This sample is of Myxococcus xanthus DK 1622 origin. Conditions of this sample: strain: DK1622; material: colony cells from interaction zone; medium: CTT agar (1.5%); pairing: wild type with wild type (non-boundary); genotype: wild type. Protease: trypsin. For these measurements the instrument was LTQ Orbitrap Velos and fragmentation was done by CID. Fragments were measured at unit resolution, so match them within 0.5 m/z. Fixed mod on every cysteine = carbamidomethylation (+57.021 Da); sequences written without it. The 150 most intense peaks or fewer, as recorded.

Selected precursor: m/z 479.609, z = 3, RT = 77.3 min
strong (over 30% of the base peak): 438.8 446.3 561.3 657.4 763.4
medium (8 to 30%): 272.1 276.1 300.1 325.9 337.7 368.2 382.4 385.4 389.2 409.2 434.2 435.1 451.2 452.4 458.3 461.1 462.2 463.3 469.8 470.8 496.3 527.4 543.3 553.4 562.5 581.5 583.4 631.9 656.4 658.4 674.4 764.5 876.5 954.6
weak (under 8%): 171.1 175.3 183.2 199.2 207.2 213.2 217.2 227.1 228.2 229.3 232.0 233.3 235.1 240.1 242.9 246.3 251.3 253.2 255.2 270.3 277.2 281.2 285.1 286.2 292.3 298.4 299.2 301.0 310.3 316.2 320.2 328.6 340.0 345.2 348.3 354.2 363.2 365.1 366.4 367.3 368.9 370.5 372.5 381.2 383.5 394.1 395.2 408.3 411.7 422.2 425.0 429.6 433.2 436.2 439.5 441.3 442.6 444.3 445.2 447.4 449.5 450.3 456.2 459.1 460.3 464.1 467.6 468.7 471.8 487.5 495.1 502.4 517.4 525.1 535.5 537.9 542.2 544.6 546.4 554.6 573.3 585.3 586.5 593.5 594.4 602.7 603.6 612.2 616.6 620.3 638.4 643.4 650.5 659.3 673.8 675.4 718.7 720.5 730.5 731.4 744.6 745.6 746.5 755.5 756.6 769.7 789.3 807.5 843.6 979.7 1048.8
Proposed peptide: TPPLSGPILDGITR 0.99
Backbone bonds with an ion: 10 of 13; Protein: Branched-chain-amino-acid aminotransferase (ilvE, Q1D827); Protein positions: 218-231; Organism: Myxococcus xanthus; Measured neutral mass: 1435.805 Da; Residues the ladder does not order: T1-P2, P3-L4, S5-G6
Peak annotations: b(2) 199.2; y(2) 276.1; b(7)^2+ 325.9; y(6)^2+ 337.7; b(8)^2+ 382.4; y(7)-H2O^2+ 385.4; y(3) 389.2; b(4) 409.2; b(9)^2+ 438.8; y(4) 446.3; y(4) isotope 447.4; b(5) or b(10)^2+ 496.3; y(5)-H2O 543.3; b(6) 553.4; b(6) isotope 554.6; y(5) 561.3; y(5) isotope 562.5; b(12)^2+ 581.5; b(13)^2+ 631.9; y(6)-H2O 656.4; y(6)-NH3 657.4; y(6)-NH3 isotope 658.4; y(6) 674.4; y(6) isotope 675.4; b(8) 763.4; b(8) isotope 764.5; b(9) 876.5